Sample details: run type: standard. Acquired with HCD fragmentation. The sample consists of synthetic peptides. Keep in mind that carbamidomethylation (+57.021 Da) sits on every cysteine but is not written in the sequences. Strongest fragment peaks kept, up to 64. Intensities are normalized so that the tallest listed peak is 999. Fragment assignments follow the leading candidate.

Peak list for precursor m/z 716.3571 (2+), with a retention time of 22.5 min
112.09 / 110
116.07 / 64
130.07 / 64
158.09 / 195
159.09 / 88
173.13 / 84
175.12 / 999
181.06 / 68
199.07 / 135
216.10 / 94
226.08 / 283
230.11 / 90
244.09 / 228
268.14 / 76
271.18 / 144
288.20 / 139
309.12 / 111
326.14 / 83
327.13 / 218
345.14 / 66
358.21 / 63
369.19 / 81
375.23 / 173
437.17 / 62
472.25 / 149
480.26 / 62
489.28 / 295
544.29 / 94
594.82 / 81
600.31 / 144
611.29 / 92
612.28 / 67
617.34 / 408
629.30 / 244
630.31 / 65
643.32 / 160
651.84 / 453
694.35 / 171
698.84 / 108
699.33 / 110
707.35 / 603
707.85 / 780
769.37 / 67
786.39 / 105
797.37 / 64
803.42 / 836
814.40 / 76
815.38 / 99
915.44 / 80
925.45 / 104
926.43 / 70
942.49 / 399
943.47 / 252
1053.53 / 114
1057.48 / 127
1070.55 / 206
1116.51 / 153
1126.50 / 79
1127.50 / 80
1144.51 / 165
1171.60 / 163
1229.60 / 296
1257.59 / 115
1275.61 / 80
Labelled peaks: 175.12 is y1 | 288.20 is y2 | 375.23 is y3 | 489.28 is y4 | 617.34 is y5 | 803.42 is y6 | 480.26 is y7 2+ | 544.29 is y8 2+ | 594.82 is y9 2+ | 651.84 is y10 2+ | 244.09 is b2 | 345.14 is b3 | 629.30 is b5 | 815.38 is b6 | 1057.48 is b8 | 1144.51 is b9 | 1257.59 is b10 | 158.09 is y1-NH3 | 271.18 is y2-NH3 | 358.21 is y3-NH3 | 472.25 is y4-NH3 | 600.31 is y5-NH3 | 786.39 is y6-NH3 | 942.49 is y7-NH3 | 1070.55 is y8-NH3 | 1171.60 is y9-NH3 | 643.32 is y10-NH3 2+ | 226.08 is b2-H2O | 327.13 is b3-H2O | 611.29 is b5-H2O | 797.37 is b6-H2O | 1126.50 is b9-H2O | 216.10 is a2 | 1116.51 is a9 | 1229.60 is a10 | 707.35 is precursor-H2O 2+ | 707.85 is precursor-NH3 2+ | 230.11 is internal TQ | 112.09 is immonium R-NH3 | 159.09 is immonium W | 1127.50 is b9-H2O isotope
Suggested sequence: ENTQRWQNSLR, 99%
Modifications: none
Formula: C59H94N22O20
Calculated mass: 1430.7015 Da
Error: -1.3 ppm
Intensity explained: 81%
Bonds covered: 10 of 10
Observed mass: 1430.700 Da
Order not shown by the fragments: none